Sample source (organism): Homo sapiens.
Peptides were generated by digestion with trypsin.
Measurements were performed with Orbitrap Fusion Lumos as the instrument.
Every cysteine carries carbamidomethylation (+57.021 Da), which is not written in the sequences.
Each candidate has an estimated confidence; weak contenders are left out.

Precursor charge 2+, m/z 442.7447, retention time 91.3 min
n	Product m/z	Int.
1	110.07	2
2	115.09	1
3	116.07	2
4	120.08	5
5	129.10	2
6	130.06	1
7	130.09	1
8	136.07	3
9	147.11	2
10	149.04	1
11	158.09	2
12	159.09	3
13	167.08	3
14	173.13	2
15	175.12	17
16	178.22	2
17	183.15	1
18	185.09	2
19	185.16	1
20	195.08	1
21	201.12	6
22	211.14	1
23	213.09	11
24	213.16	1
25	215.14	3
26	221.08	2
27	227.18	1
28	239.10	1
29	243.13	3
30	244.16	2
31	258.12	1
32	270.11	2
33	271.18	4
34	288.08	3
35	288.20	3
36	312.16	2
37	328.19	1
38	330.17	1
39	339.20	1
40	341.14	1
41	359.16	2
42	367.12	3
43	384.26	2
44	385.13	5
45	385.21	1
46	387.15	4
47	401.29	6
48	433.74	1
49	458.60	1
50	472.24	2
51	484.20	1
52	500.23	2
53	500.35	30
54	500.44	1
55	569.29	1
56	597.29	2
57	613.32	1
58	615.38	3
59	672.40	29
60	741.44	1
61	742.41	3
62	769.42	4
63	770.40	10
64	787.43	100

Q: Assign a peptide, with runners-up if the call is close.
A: PDAAEILR
Confidence: 98%

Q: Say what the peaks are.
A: 158.09 (y1-NH3+), 175.12 (y1+), 185.09 (a2+), 195.08 (b2-H2O+), 213.09 (b2+), 215.14 (internal-EI-CO), 227.18 (internal-IL), 243.13 (internal-EI), 271.18 (y2-NH3+), 288.20 (y2+), 328.19 (y6-NH3++), 384.26 (y3-NH3+), 385.21 (y7-H2O++), 387.15 (internal-DAAE), 401.29 (y3+), 433.74 (p-H2O++), 484.20 (b5+), 569.29 (a6+), 597.29 (b6+), 672.40 (y6+), 769.42 (y7-H2O+), 770.40 (y7-NH3+), 787.43 (y7+)